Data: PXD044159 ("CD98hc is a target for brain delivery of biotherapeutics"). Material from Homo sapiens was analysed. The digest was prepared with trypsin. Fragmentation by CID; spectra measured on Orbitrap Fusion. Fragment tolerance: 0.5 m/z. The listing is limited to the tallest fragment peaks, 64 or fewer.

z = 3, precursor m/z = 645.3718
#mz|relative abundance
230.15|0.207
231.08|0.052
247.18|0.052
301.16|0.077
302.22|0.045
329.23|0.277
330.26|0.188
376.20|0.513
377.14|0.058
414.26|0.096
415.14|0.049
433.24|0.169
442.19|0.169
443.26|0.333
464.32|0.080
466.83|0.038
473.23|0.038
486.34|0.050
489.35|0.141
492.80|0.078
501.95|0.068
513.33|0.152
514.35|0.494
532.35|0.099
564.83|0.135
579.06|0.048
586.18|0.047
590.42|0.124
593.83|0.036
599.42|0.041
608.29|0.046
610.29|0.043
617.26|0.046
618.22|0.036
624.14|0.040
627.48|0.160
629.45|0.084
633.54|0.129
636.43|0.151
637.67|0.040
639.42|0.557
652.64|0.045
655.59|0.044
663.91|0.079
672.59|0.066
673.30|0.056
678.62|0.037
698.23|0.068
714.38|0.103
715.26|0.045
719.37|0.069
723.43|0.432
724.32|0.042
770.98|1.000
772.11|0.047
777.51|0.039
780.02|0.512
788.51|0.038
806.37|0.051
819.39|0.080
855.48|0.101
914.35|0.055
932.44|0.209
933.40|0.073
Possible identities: {"(+229.16)-QQFGELPVSETLK(+229.16)": 0.99}
Chemical formula: C82[13C]8H146N18[15N]2O26
Calculated mass: 1933.0926 Da
Error: +0.5 ppm
Share of listed intensity explained: 51%
Species: Homo sapiens
Precursor neutral mass: 1933.094 Da
Order not shown by the fragments: Q1-Q2, G4-E5, P7-V8
Peak annotations:
376.20,y1
489.35,y2
590.42,y3
719.37,y4
806.37,y5
501.95,y7^2+
486.34,b2
633.54,b3
819.39,b5
932.44,b6
466.83,b6^2+
564.83,b8^2+
723.43,b11^2+
780.02,b12^2+
788.51,y5-18
714.38,b11-18^2+
770.98,b12-18^2+
639.42,precursor-18^3+
377.14,y1 isotope
933.40,b6 isotope